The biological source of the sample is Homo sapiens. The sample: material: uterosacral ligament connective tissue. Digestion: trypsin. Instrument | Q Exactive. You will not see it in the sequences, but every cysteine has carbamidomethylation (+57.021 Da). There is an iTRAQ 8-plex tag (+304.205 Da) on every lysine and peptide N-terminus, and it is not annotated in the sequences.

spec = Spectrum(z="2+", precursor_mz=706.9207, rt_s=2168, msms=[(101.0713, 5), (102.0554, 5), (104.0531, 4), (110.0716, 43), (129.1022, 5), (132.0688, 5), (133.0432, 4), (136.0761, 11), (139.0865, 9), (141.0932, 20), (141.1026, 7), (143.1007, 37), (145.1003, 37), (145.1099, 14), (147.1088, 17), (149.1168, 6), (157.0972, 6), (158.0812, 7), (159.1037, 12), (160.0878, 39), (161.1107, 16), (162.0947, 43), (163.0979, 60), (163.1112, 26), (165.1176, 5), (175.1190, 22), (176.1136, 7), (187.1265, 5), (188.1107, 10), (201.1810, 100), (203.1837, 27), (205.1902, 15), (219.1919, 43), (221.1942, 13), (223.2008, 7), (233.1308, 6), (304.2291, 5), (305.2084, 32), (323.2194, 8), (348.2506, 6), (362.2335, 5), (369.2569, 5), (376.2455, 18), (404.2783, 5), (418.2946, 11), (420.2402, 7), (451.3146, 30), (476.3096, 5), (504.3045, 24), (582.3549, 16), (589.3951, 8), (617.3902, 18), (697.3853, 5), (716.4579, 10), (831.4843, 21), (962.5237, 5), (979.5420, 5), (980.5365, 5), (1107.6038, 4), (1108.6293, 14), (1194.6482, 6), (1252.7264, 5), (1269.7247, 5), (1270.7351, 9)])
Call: AQLVDMK
Confidence: 99%
Mods: only the fixed ones; Chemical formula: C48[13C]14H109N15[15N]2O17S; Precursor error: -3.5 ppm; Explained intensity: 21%; Protein match: Fibrinogen alpha chain (FGA, P02671); Position in protein: 161-167; Precursor neutral mass: 1411.827 Da
Peak annotations: 305.2084 is tag ion, 451.3146 is y1, 504.3045 is b2, 831.4843 is b5, 376.2455 is b1, 617.3902 is b3, 582.3549 is y2, 716.4579 is b4, 589.3951 is a3, 348.2506 is a1, 697.3853 is y3, 962.5237 is b6, 476.3096 is a2, 101.0713 is immonium Q, 104.0531 is immonium M